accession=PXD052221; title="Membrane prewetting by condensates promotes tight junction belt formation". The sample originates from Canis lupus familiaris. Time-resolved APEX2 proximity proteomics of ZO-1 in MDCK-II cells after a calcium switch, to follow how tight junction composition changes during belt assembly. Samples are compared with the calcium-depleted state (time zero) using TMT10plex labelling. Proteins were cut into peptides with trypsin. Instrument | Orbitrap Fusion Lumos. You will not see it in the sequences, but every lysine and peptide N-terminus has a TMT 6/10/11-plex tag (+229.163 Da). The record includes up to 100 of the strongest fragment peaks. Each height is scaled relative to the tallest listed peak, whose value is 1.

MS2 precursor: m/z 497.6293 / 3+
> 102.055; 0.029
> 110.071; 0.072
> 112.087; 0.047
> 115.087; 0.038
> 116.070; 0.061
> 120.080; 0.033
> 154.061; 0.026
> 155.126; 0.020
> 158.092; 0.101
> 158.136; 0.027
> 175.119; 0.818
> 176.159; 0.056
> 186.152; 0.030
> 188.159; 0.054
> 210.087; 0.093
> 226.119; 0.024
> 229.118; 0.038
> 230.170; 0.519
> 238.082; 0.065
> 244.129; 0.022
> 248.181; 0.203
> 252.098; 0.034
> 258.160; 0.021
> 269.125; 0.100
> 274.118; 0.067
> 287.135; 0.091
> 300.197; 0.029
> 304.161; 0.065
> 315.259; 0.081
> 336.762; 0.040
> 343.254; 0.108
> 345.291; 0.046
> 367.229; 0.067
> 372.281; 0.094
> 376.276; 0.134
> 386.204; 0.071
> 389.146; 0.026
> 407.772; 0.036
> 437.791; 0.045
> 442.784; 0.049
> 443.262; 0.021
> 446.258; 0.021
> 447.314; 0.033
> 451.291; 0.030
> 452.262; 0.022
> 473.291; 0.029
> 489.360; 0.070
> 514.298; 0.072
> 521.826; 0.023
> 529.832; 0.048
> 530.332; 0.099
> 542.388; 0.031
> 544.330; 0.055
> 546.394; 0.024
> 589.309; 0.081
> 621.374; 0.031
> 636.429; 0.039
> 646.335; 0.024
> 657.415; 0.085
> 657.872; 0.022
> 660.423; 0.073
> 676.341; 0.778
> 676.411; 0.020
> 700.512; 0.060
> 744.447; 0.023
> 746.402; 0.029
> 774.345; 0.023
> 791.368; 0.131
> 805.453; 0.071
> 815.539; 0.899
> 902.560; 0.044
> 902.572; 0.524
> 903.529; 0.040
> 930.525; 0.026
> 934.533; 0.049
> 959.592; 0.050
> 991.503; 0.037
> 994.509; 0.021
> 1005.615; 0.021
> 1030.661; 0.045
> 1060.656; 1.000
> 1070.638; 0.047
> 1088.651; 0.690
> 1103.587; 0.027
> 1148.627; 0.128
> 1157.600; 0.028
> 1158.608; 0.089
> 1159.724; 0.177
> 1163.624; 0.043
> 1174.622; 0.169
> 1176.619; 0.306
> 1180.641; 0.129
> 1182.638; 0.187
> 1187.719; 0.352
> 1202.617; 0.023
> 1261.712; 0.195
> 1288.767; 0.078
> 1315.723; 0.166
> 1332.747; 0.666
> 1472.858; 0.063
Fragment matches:
175.119: y1
304.161: y2
589.309: y4
676.341: y5
226.119: y5^3
791.368: y6
1148.627: y7
343.254: b1
700.512: b2
815.539: b3
902.572: b4
1088.651: b5
1187.719: b6
158.092: y1-NH3
287.135: y2-NH3
386.204: y3-NH3
774.345: y6-NH3
442.784: b4-H2O^2
1070.638: b5-H2O
315.259: a1
1060.656: a5
1159.724: a6
229.118: internal VE
274.118: internal SW
389.146: internal DSW
473.291: internal KD
746.402: internal KDSW
102.055: immonium E
112.087: immonium R-NH3
230.170: intact tag
Shortlist:
#1 LKDSWVER (99%)
Modified residues: only the fixed ones | Elemental formula: C62[13C]8H113N15[15N]2O18 | Monoisotopic mass: 1489.8659 Da | Precursor mass error: +0.1 ppm | Cleavages seen: 7 of 7 | Species: Canis lupus | Observed mass: 1489.866 Da | Order not shown by the fragments: none